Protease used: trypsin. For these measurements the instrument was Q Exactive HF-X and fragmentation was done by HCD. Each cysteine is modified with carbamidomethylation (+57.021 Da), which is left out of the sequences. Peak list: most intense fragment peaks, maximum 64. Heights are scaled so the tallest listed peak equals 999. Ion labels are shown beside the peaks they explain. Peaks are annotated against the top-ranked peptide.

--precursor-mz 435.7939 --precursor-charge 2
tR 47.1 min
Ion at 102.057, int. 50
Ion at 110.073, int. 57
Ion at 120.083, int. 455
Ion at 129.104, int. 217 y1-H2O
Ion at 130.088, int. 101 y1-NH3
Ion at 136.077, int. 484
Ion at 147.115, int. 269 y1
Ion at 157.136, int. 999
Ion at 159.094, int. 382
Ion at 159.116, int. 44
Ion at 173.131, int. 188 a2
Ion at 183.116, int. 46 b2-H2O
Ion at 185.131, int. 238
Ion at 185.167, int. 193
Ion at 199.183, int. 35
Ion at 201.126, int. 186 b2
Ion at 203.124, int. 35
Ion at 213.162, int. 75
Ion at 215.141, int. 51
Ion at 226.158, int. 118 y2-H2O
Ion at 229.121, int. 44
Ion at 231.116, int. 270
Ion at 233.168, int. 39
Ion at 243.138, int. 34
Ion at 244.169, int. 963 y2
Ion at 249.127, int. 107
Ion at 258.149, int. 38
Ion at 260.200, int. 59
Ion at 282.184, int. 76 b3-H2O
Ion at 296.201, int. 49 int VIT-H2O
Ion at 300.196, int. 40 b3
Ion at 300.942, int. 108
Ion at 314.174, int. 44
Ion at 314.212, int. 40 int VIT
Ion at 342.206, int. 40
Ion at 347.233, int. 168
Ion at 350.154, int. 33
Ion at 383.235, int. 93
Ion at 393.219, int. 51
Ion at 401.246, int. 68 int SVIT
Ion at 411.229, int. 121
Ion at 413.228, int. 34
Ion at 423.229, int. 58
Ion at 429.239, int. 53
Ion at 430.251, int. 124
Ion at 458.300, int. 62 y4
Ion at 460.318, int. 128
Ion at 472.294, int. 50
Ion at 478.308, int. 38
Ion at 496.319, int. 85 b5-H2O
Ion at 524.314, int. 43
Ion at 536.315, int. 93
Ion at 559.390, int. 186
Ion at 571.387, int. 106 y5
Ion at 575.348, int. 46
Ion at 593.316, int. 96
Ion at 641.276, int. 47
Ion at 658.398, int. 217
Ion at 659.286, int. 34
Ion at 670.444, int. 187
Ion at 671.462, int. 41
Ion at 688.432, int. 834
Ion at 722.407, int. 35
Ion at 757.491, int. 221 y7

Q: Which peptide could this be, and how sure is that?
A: ISVITIPK
How sure: 99%
Other candidates: none found

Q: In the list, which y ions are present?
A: y1, y2, y4, y5 and y7.

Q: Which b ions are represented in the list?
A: b2 and b3.

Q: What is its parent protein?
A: Flagellar protein FlbD (RAK27_05110, A0AAW9K453, Carnobacterium maltaromaticum), residues 41 to 48.

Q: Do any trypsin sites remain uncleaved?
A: Zero missed sites.